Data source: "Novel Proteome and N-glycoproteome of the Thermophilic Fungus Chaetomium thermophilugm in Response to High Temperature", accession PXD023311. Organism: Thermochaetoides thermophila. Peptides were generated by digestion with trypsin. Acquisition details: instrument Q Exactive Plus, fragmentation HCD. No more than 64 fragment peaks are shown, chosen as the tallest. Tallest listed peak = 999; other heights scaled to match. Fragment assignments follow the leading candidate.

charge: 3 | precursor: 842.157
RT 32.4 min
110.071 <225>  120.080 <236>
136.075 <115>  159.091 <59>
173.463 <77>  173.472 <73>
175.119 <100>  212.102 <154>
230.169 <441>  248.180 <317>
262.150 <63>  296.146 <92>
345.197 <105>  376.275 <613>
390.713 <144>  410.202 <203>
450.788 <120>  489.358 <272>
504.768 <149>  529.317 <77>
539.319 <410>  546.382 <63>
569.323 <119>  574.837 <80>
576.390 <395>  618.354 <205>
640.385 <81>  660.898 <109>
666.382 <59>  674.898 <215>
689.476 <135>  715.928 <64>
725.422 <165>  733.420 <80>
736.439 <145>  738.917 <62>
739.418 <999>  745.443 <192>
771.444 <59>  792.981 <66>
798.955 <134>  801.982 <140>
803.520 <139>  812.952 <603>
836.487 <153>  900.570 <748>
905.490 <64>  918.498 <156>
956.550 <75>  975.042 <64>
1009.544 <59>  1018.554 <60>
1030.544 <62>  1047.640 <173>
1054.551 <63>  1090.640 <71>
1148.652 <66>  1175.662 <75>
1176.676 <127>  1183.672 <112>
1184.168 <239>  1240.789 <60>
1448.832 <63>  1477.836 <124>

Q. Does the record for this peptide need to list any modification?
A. Yes. What should be reported: a TMT 6/10/11-plex tag on the N-terminus, a TMT 6/10/11-plex tag on K4 and a TMT 6/10/11-plex tag on K16.

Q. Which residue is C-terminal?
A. Lysine, symbol K.

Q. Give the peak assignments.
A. 120.080 Imm-F; 212.102 internal PN; 230.169 tag ion; 345.197 b(1); 376.275 y(1); 450.788 y(6)(2+); 489.358 y(2); 539.319 b(5)(2+); 574.837 b(6)(2+); 576.390 y(3); 618.354 b(7)(2+); 666.382 b(8)-17(2+); 674.898 b(8)(2+); 689.476 y(4); 739.418 b(9)(2+); 803.520 y(5); 812.952 b(10)(2+); 836.487 parent-17(3+); 900.570 y(6); 918.498 b(12)(2+); 975.042 b(13)(2+); 1009.544 b(14)-18(2+); 1018.554 b(14)(2+); 1047.640 y(7); 1090.640 y(15)(2+); 1176.676 y(8); 1477.836 b(9)

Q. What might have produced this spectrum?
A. (tmt)-DFIK(tmt)DASLEFPNLSIK(tmt)
ID confidence: firm, 99%

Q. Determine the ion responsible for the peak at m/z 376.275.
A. Ion: y(1). m/z: 376.275. Corresponds to the last residue (K), charge 1+.

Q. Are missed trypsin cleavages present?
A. 1, C-terminal to K4.